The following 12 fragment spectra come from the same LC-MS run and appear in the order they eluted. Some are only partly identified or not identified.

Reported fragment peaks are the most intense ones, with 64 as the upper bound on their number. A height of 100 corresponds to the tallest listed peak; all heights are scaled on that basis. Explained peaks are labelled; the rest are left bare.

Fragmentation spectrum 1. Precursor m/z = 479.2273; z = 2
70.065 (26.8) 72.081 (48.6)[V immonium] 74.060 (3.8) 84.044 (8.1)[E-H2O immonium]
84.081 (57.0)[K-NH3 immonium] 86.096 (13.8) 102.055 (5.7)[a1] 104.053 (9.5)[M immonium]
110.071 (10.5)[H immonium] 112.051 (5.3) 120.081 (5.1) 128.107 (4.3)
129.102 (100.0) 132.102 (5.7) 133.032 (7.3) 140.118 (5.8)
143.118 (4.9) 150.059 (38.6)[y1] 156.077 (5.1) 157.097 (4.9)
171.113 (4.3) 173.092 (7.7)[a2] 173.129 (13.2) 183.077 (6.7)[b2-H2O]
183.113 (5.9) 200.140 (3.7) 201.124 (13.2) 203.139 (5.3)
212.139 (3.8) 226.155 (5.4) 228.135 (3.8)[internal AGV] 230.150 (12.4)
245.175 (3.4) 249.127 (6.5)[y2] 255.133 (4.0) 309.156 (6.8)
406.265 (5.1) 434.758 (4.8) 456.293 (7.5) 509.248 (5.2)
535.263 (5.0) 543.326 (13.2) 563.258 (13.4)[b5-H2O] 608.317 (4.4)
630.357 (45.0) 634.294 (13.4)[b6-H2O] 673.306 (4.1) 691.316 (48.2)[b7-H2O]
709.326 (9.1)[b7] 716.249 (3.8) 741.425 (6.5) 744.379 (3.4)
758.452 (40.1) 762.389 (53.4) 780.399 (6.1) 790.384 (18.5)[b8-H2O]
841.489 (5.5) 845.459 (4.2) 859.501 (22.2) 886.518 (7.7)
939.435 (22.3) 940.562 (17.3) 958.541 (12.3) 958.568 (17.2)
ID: EAKDHAGVM - 0.90
Theoretical neutral mass: 956.4386 Da | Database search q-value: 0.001

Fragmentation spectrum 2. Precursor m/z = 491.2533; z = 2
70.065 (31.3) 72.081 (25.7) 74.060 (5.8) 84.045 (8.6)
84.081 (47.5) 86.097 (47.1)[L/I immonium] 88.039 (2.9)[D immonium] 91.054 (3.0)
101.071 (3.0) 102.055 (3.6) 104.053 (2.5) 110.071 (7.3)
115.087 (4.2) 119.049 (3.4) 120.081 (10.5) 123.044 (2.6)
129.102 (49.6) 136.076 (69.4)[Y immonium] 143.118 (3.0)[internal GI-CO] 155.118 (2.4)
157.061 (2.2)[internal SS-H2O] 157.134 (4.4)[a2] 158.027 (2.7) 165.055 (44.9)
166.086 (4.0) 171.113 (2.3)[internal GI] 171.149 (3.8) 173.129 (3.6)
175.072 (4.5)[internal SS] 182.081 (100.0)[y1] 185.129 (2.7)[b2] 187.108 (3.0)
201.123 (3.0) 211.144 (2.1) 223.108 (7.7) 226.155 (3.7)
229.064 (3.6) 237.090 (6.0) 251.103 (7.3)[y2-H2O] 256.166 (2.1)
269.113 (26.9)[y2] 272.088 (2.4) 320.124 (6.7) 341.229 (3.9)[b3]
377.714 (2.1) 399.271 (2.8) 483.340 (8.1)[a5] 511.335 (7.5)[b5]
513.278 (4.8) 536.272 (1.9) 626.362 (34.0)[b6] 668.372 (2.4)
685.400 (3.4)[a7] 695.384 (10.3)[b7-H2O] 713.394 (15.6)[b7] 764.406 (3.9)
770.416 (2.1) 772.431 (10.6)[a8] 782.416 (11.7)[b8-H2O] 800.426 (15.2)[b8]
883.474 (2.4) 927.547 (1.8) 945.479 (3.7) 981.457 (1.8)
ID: LARGIDSSY - 0.98
Theoretical neutral mass: 980.4927 Da | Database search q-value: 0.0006

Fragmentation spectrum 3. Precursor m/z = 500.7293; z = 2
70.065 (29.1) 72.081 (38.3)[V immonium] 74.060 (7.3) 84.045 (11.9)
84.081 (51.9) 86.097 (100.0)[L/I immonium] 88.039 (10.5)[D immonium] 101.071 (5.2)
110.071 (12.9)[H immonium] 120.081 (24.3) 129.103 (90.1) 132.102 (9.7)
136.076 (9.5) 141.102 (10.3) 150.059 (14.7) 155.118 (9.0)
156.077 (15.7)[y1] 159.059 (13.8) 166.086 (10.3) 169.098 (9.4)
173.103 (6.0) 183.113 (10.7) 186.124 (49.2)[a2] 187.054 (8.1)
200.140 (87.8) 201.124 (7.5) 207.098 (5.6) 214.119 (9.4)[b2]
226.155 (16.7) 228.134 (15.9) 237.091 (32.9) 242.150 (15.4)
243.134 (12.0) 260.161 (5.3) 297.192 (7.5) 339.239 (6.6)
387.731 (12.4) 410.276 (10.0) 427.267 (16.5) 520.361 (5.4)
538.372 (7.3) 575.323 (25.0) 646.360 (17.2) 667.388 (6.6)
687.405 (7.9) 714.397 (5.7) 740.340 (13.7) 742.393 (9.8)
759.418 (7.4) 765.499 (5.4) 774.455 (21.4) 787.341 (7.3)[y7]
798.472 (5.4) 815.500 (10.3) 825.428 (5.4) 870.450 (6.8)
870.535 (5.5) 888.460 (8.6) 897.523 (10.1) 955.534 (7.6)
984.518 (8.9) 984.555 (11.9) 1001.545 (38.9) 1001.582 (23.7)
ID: NVCDINSVH - 0.30

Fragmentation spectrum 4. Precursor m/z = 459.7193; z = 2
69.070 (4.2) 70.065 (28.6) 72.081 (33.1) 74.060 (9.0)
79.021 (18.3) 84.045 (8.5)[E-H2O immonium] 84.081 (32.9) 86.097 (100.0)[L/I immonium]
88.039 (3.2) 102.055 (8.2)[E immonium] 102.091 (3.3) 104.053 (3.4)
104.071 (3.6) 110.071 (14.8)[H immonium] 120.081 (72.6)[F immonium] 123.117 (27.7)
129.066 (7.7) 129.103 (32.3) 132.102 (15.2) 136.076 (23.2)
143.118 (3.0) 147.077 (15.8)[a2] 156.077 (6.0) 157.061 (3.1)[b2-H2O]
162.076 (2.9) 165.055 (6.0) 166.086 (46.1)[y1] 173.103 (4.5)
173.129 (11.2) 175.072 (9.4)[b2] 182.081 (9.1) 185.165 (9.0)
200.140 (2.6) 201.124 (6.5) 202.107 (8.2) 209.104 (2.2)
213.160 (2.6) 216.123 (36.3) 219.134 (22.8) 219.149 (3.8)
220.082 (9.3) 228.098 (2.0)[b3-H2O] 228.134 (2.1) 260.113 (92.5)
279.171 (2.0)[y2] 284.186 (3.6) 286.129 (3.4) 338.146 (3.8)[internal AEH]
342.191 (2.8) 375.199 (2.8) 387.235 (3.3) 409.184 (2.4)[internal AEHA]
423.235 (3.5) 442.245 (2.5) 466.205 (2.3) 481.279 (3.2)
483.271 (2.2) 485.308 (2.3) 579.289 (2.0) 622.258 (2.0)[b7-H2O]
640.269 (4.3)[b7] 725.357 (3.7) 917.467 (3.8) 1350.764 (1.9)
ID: SSAEHAGLF - 0.90
Theoretical neutral mass: 917.4243 Da | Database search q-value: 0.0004

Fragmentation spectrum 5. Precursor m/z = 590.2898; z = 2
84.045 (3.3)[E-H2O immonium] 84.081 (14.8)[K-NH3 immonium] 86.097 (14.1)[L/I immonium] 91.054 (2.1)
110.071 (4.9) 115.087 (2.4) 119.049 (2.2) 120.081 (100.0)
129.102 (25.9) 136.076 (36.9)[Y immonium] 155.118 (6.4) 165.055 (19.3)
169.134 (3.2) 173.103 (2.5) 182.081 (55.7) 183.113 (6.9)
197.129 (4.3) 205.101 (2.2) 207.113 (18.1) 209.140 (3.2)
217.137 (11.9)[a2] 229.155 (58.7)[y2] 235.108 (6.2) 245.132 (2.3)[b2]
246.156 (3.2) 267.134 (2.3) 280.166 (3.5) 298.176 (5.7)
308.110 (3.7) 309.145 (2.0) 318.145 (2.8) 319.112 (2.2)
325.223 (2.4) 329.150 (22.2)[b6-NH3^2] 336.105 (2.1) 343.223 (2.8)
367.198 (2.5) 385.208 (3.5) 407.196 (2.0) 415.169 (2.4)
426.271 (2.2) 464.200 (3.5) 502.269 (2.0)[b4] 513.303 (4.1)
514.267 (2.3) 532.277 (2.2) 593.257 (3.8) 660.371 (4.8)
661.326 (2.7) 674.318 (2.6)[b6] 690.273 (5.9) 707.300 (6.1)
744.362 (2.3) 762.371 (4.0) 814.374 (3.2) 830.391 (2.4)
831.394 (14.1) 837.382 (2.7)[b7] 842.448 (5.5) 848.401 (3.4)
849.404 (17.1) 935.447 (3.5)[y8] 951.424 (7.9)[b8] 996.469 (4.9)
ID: MIKEGDYNPL - 0.98
Theoretical neutral mass: 1178.5642 Da | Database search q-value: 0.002

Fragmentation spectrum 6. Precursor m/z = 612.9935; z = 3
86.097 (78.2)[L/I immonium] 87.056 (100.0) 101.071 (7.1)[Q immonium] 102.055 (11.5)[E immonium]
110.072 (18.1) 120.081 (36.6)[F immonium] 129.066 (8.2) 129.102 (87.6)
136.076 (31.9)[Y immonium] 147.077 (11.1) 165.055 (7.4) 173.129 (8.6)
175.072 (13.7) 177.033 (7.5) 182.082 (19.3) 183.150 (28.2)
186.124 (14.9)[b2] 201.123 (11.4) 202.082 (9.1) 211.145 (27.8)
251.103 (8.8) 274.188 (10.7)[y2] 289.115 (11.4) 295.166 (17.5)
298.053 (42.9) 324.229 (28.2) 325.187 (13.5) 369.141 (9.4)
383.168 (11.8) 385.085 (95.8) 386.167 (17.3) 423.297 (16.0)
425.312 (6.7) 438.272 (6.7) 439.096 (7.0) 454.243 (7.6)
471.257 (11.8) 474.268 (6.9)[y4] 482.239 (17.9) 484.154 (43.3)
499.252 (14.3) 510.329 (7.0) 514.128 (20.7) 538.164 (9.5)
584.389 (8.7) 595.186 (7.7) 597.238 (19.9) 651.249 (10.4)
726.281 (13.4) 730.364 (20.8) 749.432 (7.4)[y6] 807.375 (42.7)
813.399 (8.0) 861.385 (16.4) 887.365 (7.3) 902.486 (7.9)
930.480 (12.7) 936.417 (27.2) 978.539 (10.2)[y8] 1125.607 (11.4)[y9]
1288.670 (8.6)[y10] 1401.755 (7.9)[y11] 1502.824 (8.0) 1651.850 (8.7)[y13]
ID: GKSYLYFTQFKAEVR - 0.99
Theoretical neutral mass: 1835.9570 Da | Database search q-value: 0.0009

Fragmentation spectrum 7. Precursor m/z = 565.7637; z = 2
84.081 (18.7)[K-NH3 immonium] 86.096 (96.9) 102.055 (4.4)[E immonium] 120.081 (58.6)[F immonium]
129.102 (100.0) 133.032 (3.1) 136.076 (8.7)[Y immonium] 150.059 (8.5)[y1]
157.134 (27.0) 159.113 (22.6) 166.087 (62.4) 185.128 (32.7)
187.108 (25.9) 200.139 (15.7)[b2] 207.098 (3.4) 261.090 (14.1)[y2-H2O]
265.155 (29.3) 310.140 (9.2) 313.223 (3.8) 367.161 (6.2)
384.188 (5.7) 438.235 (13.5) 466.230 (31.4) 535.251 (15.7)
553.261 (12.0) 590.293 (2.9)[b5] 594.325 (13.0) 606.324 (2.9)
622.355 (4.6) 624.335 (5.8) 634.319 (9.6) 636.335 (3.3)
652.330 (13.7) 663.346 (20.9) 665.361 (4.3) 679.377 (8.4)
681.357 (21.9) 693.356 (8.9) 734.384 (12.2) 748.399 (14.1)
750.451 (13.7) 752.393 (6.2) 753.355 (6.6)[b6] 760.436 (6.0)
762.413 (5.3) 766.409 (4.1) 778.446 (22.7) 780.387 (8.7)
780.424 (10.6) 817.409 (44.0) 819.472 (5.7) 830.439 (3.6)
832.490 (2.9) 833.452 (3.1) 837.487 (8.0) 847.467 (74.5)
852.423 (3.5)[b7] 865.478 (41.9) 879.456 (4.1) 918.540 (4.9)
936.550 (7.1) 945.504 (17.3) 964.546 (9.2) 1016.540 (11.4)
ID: KAQDFYVEM - 0.90
Theoretical neutral mass: 1129.5114 Da | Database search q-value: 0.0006

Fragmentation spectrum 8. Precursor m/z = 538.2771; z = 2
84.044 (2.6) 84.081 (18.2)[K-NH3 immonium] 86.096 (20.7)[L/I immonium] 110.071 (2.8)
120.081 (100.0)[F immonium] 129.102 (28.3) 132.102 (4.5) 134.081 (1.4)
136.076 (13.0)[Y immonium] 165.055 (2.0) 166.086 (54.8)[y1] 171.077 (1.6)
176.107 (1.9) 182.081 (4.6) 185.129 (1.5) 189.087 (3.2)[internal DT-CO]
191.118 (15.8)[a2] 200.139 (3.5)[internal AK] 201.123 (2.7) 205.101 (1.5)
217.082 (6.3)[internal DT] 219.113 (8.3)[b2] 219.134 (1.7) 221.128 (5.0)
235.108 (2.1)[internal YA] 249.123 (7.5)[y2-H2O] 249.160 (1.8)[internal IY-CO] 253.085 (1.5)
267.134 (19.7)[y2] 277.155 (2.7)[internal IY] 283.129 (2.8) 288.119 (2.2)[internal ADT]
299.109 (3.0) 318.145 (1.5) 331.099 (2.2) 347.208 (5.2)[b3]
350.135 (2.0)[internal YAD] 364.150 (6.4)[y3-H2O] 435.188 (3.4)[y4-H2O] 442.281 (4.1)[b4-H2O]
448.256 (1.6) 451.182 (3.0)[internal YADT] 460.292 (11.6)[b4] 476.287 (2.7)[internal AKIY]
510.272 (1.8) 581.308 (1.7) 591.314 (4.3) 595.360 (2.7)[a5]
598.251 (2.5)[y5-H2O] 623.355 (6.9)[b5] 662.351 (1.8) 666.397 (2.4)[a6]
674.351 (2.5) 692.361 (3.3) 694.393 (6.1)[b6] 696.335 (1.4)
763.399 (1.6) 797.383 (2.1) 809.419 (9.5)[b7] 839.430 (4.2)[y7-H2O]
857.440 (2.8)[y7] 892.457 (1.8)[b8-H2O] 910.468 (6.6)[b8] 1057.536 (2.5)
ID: FAKIYADTF - 0.99
Theoretical neutral mass: 1074.5386 Da | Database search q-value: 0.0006

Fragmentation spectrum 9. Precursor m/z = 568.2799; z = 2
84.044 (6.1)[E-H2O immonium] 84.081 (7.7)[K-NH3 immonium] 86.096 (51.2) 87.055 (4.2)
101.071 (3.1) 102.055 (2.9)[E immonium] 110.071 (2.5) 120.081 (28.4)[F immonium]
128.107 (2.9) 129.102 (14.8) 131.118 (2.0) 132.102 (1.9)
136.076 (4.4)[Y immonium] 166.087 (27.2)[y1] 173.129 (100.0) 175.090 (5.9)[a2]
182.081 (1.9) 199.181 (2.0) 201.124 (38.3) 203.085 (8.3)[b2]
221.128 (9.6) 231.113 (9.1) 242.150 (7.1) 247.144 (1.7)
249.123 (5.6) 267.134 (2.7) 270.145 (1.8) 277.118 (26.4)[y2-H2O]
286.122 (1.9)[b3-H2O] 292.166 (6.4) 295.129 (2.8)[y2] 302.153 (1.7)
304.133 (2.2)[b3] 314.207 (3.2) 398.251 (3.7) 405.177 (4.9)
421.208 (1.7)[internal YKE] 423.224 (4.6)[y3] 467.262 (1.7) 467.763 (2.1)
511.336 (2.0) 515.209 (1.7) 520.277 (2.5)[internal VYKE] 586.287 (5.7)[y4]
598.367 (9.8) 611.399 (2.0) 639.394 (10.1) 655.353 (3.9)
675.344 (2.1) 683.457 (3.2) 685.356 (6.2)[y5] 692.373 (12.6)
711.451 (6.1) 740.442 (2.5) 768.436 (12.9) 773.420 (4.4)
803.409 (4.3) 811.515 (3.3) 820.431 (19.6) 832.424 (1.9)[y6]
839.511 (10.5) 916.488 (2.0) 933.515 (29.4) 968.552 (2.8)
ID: VCTFVYKEF - 0.99
Theoretical neutral mass: 1134.5420 Da | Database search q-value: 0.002
Further peaks fit a co-eluting peptide: SIIQRIQEF (2+, m/z 567.32): b2 201.124, b3 314.207, b5 598.367, y5 692.373, b6 711.451, y6 820.431, b7 839.511, y7 933.515, b8 968.552

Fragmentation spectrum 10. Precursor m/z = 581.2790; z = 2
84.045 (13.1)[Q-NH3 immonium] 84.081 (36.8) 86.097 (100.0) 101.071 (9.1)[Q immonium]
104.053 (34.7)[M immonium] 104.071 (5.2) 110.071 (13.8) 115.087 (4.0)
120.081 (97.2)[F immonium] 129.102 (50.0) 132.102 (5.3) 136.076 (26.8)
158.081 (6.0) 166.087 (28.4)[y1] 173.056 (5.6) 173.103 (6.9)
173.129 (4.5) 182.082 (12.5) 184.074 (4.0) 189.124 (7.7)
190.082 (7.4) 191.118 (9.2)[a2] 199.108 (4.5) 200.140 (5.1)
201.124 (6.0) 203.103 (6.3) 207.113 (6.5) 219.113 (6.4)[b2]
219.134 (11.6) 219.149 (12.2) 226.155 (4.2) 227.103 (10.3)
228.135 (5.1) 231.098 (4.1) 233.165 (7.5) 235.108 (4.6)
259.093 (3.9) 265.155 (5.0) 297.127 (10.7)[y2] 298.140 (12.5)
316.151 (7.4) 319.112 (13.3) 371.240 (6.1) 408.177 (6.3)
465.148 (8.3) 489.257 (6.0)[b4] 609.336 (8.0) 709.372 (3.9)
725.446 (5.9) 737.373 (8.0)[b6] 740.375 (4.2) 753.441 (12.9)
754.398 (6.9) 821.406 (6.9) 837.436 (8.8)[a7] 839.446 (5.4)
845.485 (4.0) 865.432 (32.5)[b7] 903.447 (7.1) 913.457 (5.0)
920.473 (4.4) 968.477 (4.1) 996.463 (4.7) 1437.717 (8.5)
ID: FANRFTQMF - 0.99
Theoretical neutral mass: 1160.5437 Da | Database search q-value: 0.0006

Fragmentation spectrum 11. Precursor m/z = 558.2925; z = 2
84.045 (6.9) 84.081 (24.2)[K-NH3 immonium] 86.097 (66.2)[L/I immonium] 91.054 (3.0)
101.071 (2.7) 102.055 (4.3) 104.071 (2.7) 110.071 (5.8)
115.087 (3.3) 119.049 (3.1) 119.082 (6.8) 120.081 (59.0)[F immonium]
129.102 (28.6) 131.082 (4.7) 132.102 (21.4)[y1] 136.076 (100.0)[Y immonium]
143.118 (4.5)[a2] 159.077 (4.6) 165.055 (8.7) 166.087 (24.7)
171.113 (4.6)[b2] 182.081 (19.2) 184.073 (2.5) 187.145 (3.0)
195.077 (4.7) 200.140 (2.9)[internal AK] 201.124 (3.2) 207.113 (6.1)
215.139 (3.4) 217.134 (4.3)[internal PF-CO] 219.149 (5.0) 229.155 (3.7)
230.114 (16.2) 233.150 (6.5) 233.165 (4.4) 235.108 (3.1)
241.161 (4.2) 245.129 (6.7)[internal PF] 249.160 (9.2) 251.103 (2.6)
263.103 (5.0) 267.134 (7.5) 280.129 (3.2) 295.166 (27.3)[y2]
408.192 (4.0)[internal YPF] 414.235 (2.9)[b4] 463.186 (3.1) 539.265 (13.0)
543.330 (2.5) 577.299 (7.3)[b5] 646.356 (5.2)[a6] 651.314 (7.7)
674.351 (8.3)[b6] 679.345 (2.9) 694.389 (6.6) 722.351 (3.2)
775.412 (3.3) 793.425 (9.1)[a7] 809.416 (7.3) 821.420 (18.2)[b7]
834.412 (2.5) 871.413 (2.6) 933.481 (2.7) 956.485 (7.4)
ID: VAKDYPFYL - 0.99
Theoretical neutral mass: 1114.5699 Da | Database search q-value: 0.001

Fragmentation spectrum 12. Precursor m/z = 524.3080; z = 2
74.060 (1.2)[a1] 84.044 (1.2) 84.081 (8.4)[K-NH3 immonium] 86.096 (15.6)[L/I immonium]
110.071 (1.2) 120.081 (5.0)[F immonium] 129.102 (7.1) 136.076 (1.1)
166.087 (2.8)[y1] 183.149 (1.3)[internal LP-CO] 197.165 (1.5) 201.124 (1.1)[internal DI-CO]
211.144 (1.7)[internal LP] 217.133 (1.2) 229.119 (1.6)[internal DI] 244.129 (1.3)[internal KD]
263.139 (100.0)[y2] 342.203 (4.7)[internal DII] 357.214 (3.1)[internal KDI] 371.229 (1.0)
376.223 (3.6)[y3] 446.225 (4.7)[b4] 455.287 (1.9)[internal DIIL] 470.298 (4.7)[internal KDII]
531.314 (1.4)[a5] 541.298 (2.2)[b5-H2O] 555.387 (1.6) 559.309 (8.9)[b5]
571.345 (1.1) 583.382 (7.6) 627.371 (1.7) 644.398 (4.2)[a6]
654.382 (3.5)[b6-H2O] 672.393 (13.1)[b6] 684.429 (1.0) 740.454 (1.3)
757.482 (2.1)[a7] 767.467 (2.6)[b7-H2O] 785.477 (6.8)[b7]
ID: TTKDIILPF - 0.98
Theoretical neutral mass: 1046.6012 Da | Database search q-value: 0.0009

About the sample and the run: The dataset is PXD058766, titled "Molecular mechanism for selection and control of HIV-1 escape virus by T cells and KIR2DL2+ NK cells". The study covers Homo sapiens and Human immunodeficiency virus 1. The spectra come from peptides that were not subjected to protease digestion. The mass spectrometer was Q Exactive HF.